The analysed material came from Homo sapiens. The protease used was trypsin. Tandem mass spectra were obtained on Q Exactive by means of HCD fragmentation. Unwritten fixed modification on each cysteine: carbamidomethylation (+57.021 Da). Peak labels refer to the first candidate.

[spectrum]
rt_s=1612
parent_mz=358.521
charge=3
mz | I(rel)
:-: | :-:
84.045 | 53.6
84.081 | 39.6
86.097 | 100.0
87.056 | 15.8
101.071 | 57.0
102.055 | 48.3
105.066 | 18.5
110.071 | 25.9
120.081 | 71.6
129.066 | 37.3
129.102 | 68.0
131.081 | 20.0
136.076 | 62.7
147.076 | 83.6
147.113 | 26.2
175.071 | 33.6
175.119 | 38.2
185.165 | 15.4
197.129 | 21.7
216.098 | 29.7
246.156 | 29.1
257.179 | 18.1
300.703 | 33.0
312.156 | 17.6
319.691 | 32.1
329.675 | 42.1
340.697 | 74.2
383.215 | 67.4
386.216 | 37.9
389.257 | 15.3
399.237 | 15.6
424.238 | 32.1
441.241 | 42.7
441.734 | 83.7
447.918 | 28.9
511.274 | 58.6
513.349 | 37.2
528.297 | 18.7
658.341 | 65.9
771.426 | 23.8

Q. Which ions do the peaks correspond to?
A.
175.119  y1+
246.156  y2+
383.215  y3+
511.274  y4+
658.341  y5+
329.675  y5++
771.426  y6+
386.216  y6++
175.071  b2+
441.734  y7-NH3++
147.076  a2+
216.098  internal SQ
84.045  immonium Q-NH3
86.097  immonium L/I
101.071  immonium Q
110.071  immonium H
120.081  immonium F

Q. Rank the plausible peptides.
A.
- SSQLFQHAR (confidence 99%)

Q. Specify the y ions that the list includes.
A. y1, y2, y3, y4, y5 and y6.

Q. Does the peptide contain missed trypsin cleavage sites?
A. There are none.

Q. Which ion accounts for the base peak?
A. The signal at m/z 86.097 is annotated immonium L/I: the immonium ion of leucine or isoleucine.

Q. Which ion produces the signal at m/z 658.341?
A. You are looking at y5+ at m/z 658.341, which corresponds to the last 5 residues (FQHAR), charge 1+.